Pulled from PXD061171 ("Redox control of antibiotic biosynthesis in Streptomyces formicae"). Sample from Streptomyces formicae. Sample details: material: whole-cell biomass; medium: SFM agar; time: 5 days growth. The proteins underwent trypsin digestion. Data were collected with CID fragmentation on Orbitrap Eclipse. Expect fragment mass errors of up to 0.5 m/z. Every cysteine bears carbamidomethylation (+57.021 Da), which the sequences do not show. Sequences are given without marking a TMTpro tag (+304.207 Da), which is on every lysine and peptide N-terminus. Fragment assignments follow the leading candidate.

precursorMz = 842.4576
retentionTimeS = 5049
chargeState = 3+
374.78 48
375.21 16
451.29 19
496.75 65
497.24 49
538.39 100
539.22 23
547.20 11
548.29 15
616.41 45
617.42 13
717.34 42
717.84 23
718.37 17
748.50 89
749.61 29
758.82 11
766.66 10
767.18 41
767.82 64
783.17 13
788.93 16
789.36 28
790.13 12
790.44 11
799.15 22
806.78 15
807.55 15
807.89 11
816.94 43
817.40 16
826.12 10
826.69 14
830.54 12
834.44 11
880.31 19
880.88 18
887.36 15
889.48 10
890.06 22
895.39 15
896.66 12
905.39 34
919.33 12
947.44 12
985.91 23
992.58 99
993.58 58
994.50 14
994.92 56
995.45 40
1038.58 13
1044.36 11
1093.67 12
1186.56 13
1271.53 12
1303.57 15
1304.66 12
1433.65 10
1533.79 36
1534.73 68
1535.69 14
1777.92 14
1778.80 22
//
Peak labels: y4++ (374.78); y1+ (451.29); y6++ (496.75); y2+ (538.39); y2+ iso1 (539.22); b3+ (616.41); b3+ iso1 (617.42); b11++ or b4+ (717.34); y4+ (748.50); y4+ iso1 (749.61); b12++ (767.82); y12++ (799.15); b14++ (889.48); y14++ (905.39); y6+ (992.58); y6+ iso1 (993.58); b16++ (994.92); y7+ (1093.67); b10+ (1303.57); b10+ iso1 (1304.66); b12+ (1533.79); b14+ (1777.92)
Call: IVVTPDDGSDETPFPISK (0.99)
Chemical formula: C101[13C]14H183N21[15N]4O37
Calculated mass: 2524.3558 Da
Matched intensity: 54%
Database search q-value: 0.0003
Organism: Streptomyces formicae
Measured neutral mass: 2524.351 Da
Order taken from the database: I1-V3, P5-D6, D7-D10, P13-F14, P15-I16